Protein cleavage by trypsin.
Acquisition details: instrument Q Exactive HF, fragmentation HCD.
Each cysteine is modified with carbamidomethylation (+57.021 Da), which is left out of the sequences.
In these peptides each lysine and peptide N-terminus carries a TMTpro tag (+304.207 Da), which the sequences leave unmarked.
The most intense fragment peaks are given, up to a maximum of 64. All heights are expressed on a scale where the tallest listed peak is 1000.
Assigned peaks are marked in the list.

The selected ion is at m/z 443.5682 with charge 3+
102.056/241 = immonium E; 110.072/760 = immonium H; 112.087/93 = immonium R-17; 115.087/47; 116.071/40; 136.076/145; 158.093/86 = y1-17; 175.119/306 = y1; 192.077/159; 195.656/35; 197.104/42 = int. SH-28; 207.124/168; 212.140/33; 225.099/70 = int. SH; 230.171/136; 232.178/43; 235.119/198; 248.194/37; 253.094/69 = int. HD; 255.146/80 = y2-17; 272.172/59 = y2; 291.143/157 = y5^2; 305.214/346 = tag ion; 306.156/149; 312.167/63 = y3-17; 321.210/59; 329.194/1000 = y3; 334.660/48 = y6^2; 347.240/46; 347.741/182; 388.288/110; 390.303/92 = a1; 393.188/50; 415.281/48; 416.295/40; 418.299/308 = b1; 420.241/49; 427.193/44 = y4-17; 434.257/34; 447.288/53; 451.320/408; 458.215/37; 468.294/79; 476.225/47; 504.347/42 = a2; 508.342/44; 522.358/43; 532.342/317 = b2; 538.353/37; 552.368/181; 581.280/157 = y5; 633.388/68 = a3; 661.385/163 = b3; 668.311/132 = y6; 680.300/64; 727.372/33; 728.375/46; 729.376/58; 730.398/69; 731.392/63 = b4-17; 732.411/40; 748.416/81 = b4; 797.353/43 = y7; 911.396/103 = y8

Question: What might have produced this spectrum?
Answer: LNESHDGPR
How sure: firm, 99%
Not ruled out: none

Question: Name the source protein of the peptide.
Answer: Villin-2 (VLN2, O81644), residues 783 to 791 (not unique: other genes encoding it, 3).

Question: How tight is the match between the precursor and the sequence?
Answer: Taking 443.5674 as the calculated m/z, the error equals +1.7 ppm.

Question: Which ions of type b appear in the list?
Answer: b1, b2, b3 and b4.